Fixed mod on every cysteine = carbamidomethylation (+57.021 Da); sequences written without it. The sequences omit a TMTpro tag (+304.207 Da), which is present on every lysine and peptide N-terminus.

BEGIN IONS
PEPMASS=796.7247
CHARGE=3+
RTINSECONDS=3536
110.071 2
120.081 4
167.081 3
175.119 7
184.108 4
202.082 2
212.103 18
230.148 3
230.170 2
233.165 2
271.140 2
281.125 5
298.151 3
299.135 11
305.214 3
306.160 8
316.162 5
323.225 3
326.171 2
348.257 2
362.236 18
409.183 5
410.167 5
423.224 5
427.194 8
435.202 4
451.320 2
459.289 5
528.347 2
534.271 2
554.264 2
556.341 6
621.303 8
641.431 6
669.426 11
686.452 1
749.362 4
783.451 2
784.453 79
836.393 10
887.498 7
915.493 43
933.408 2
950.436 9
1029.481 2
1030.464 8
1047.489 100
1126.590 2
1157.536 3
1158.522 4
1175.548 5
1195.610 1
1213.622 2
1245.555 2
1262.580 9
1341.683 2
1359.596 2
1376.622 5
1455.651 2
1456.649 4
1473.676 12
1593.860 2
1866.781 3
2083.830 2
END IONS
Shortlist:
#1 GPPIDMPNSQPNSQSVEMR: very high
Mods: only the fixed ones
Chemical formula: C93[13C]7H163N27[15N]2O34S2
Theoretical neutral mass: 2387.1534 Da
Share of listed intensity explained: 89%
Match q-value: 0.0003
Order not fixed by the main ion series: none
Assigned peaks:
175.119: y1
184.108: int. PN-CO
202.082: int. NS
212.103: int. PN
281.125: int. PNS-H2O
299.135: int. PNS
305.214: intact tag
306.160: y2
326.171: int. PID
362.236: b1
423.224: int. PPID
427.194: int. PNSQ
435.202: y3
459.289: b2
528.347: a3
534.271: y4
554.264: int. PPIDM
556.341: b3
621.303: y5
641.431: a4
669.426: b4
749.362: y6
784.453: b5
836.393: y7
887.498: a6
915.493: b6
933.408: y8-NH3
950.436: y8
1029.481: y9-H2O
1030.464: y9-NH3
1047.489: y9
1126.590: b8
1157.536: y10-H2O
1158.522: y10-NH3
1175.548: y10
1195.610: b9-H2O
1213.622: b9
1245.555: y11-NH3
1262.580: y11
1341.683: b10
1359.596: y12-NH3
1376.622: y12
1456.649: y13-NH3
1473.676: y13

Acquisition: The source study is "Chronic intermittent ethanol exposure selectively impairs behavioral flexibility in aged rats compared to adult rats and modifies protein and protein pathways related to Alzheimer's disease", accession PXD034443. Organism: Rattus norvegicus. Recorded for this sample: material: hippocampus; time: young adult (8 weeks old at start); tmt mix: ethanol gavage and water gavage rats; fraction: 19. The protease used was trypsin. Acquisition was done on Q Exactive HF.